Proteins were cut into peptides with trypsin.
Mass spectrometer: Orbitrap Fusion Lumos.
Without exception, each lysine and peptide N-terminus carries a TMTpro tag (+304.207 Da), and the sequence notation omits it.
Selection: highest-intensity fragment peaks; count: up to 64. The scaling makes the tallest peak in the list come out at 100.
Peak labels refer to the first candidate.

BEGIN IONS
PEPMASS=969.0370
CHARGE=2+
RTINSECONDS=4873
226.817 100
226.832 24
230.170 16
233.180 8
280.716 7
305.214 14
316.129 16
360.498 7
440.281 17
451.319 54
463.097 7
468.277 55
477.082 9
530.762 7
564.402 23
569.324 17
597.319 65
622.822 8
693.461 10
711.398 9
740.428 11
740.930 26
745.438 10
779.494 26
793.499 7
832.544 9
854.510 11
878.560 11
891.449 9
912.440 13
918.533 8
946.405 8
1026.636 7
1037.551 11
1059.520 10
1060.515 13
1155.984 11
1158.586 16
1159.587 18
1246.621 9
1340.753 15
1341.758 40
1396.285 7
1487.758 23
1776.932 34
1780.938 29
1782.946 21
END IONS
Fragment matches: 305.214 is whole tag; 440.281 is a1; 451.319 is y1; 468.277 is b1; 564.402 is y2; 569.324 is a2; 597.319 is b2; 779.494 is y4; 878.560 is y5; 912.440 is b4; 1158.586 is b6; 1159.587 is b6 isotope; 1340.753 is y8
Peptide candidates: {"YEPW[+31.9898]FVSQIK": 0.90}
Modifications: dioxidation on W4; Chemical formula: C80[13C]14H139N15[15N]4O24; Monoisotopic mass: 1936.0591 Da; Error: +0.2 ppm; Matched intensity: 39%; Backbone bonds with an ion: 7 of 9; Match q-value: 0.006; Source protein: Large ribosomal subunit protein uL3 (rplC, Q6MJ15); Taxon: Bdellovibrio bacteriovorus; Order not shown by the fragments: P3-W4, S7-Q8